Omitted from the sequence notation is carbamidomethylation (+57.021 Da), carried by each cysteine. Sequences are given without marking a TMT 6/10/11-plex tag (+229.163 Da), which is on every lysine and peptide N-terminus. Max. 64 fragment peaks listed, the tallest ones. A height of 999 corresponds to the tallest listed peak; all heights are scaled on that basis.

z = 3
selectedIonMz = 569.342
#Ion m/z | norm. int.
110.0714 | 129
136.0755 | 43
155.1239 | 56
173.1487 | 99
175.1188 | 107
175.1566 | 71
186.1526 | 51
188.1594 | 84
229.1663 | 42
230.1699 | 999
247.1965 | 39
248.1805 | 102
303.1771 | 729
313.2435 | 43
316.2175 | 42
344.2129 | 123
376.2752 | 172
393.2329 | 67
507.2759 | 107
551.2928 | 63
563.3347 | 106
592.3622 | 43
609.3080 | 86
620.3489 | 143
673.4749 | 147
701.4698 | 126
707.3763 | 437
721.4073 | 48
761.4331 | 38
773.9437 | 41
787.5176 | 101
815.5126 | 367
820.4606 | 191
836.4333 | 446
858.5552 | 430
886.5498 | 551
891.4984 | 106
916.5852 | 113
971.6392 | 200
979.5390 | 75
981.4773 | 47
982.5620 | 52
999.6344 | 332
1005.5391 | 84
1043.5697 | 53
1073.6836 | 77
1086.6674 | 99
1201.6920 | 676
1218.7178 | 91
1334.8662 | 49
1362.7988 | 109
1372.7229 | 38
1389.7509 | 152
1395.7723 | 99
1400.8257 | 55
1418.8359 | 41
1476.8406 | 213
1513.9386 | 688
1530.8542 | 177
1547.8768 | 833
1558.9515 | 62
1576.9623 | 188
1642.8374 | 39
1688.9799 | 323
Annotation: 620.3489 is y3, 707.3763 is y4, 820.4606 is y5, 891.4984 is y6, 1005.5391 is y7, 1362.7988 is y8, 344.2129 is b1, 701.4698 is b2, 815.5126 is b3, 886.5498 is b4, 999.6344 is b5, 1086.6674 is b6, 1201.6920 is b7, 1558.9515 is b8, 316.2175 is a1, 673.4749 is a2, 787.5176 is a3, 858.5552 is a4, 971.6392 is a5, 563.3347 is precursor-H2O^3, 230.1699 is cleaved tag
Sequence: NKNALSDKE
Confidence: very strong
PTMs: only the fixed ones; Chemical formula: C65[13C]12H131N16[15N]3O23; Theoretical neutral mass: 1704.9979 Da; Bonds covered: 8 of 8; Precursor neutral mass: 1705.004 Da; Stretches of unproven order: none

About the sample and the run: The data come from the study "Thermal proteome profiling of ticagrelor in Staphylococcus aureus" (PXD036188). organism=Staphylococcus aureus. Proteolysis: trypsin. Recorded on Q Exactive.